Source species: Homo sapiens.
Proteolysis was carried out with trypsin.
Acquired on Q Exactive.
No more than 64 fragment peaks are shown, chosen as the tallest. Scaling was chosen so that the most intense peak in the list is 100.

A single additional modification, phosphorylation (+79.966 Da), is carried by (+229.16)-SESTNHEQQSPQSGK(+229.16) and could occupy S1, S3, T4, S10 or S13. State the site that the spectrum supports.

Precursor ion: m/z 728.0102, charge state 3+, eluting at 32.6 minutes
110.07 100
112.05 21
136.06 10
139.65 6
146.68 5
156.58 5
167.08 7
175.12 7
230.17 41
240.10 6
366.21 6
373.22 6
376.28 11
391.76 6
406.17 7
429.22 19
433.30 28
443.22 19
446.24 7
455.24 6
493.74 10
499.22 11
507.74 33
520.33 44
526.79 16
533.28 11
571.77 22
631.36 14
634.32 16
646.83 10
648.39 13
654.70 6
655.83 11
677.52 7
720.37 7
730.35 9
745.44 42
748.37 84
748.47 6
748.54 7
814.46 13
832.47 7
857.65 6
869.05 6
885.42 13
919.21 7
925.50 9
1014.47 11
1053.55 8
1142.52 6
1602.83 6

The assignment to S10 agrees with y3 at 520.33, y4 at 648.39 and y5 at 745.44, while the assignment to S13 does not. Agreement with b7++ at 507.74, b8++ at 571.77 and b5 at 748.37 is found for S10 but not for T4. When tested against b7++ at 507.74, b8++ at 571.77 and b5 at 748.37, the placement at S10 holds and the placement at S3 does not. The modification is located at S10, i.e. (+229.16)-SESTNHEQQS(+79.97)PQSGK(+229.16).

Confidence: 99%
Identified fragments: 376.28 y1, 433.30 y2, 520.33 y3, 648.39 y4, 745.44 y5, 373.22 y5++, 446.24 b2, 533.28 b3, 634.32 b4, 748.37 b5, 885.42 b6, 443.22 b6++, 1014.47 b7, 507.74 b7++, 1142.52 b8, 571.77 b8++, 631.36 y4-NH3, 814.46 y6-H3PO4, 730.35 b5-H2O, 499.22 b7-NH3++, 720.37 a5, 110.07 H immonium, 230.17 tag ion